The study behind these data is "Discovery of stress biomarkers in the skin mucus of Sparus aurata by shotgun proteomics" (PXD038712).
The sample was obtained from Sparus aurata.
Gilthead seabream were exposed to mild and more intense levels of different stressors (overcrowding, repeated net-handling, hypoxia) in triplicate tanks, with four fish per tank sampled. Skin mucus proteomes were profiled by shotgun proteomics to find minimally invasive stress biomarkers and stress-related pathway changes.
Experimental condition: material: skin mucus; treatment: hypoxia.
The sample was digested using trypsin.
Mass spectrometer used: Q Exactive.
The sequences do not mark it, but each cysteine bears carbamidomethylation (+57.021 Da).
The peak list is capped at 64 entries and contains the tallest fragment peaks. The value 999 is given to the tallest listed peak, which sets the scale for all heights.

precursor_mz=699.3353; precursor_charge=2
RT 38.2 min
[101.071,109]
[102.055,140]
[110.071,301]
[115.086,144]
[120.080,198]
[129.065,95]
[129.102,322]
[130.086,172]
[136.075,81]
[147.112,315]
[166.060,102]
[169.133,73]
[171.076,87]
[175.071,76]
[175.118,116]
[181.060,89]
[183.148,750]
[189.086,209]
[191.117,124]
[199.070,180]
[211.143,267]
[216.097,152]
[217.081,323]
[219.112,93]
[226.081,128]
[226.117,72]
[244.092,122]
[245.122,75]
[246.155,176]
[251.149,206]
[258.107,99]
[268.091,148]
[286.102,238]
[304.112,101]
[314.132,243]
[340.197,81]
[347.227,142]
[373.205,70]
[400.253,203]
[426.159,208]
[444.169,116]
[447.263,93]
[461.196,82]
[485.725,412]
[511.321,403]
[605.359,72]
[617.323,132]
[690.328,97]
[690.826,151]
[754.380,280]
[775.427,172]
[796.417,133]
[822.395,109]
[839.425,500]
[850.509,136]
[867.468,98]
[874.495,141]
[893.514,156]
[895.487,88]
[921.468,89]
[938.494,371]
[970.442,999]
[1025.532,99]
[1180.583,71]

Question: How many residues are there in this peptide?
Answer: It has 12 residues.

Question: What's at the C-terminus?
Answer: Arginine, symbol R.

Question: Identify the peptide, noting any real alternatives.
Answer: ENESALHEIEAR, secure

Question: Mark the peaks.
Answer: y1 175.118 | y2 246.155 | y5 617.323 | y6 754.380 | y7 867.468 | y8 938.494 | y9 1025.532 | b2 244.092 | y8-NH3 921.468 | b2-H2O 226.081 | a1 102.055 | a2 216.097 | p-H2O++ 690.328 | p-NH3++ 690.826 | immonium H 110.071

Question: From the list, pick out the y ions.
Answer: y1, y2, y5, y6, y7, y8 and y9.

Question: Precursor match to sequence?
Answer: By calculation the m/z is 699.3364, which means an error of -1.6 ppm.